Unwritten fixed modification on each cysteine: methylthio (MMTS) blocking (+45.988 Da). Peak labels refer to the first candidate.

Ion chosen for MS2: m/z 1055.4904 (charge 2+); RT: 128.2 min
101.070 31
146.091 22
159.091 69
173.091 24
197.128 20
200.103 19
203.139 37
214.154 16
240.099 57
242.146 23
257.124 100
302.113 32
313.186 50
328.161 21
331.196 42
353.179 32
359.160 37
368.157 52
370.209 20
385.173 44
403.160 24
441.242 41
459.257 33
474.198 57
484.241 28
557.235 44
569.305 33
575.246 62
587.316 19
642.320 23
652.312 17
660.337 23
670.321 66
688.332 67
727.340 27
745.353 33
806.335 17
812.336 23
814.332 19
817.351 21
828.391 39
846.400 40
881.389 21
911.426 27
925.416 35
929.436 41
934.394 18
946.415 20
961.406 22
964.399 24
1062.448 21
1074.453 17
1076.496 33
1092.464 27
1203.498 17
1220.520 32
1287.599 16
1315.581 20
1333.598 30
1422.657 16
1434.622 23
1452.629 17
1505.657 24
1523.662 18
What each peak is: y2 at 203.14 | y3 at 331.20 | y4 at 459.26 | y5 at 587.32 | y13 at 1422.66 | b2 at 173.09 | b4 at 474.20 | b5 at 575.25 | b6 at 688.33 | b7 at 745.35 | b8 at 846.40 | b13 at 1452.63 | b14 at 1523.66 | y3-H2O at 313.19 | b5-H2O at 557.24 | b6-H2O at 670.32 | b7-H2O at 727.34 | b8-H2O at 828.39 | b9-H2O at 929.44 | b10-H2O at 1076.50 | b13-H2O at 1434.62 | b14-H2O at 1505.66 | a6 at 660.34 | int AQ at 200.10 | int QQ at 257.12 | int WD at 302.11 | int AQQ at 328.16 | int QQL at 370.21 | int WDT at 403.16 | immonium Q at 101.07 | immonium W at 159.09
Call: TAWDTLGTTFNDEAQQQLA (very high, 99%)
Modifications: none; Theoretical neutral mass: 2108.9651 Da; Share of listed intensity explained: 57%; Bond coverage: 11 of 18; Order not fixed by the main ion series: T1-A2, W3-D4, T9-E13, L18-A19

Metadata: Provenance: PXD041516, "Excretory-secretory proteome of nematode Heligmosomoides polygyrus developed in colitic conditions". The sample derives from Heligmosomoides polygyrus bakeri. Digested with trypsin. Data acquired on LTQ Orbitrap Elite.